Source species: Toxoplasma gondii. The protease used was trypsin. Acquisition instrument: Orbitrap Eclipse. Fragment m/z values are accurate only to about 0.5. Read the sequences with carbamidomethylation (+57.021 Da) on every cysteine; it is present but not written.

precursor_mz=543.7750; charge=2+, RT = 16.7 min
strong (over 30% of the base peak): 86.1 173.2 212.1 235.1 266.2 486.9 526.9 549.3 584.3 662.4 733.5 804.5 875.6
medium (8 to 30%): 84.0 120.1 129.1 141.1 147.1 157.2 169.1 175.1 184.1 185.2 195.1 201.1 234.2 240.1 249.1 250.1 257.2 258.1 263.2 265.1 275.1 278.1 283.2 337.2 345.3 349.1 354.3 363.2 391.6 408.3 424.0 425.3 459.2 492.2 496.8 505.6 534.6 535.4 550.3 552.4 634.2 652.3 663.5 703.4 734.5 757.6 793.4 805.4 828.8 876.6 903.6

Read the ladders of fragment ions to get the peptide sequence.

The precursor appears at m/z 543.7750 with charge 2+; its neutral mass is 1085.535 Da.

The y series goes from the C-terminus, and its starting value is water plus a proton (19.018):
y1 147.1: +128.1 = K/Q
y2 234.2: +87.1 = S
y3 363.2: +129.0 = E
y4 492.2: +129.0 = E
y5 549.3: +57.1 = G
y6 662.4: +113.1 = L/I
y7 733.5: +71.1 = A
y8 804.5: +71.0 = A
y9 875.6: +71.1 = A
Step from the final y ion to the whole peptide (MH+): 210.9 = a gap consistent with N + P

b ladder (N-terminus first), start = proton (1.007):
b2 212.1: +211.1 = a gap consistent with N + P
b3 283.2: +71.1 = A
b4 354.3: +71.1 = A
b5 425.3: +71.0 = A

These singly charged ions give only part of the sequence: [211.1 Da]AAALGEES(K/Q). L is written for L/I.

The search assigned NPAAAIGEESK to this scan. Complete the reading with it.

Gap 211.1 -> NP (211.096)
Total: 1085.535 Da calculated, 1085.535 Da from the precursor.

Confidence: near certain, 99%
Interpreted peaks:
147.1 → y1
234.2 → y2
363.2 → y3
492.2 → y4
549.3 → y5
662.4 → y6
733.5 → y7
804.5 → y8
875.6 → y9
486.9 → y10(2+)
212.1 → b2
283.2 → b3
354.3 → b4
425.3 → b5
345.3 → y3-H2O
195.1 → b2-NH3
265.1 → b3-H2O
266.2 → b3-NH3
337.2 → b4-NH3
86.1 → imm L/I
550.3 → y5 M+1
663.5 → y6 M+1
734.5 → y7 M+1
805.4 → y8 M+1
876.6 → y9 M+1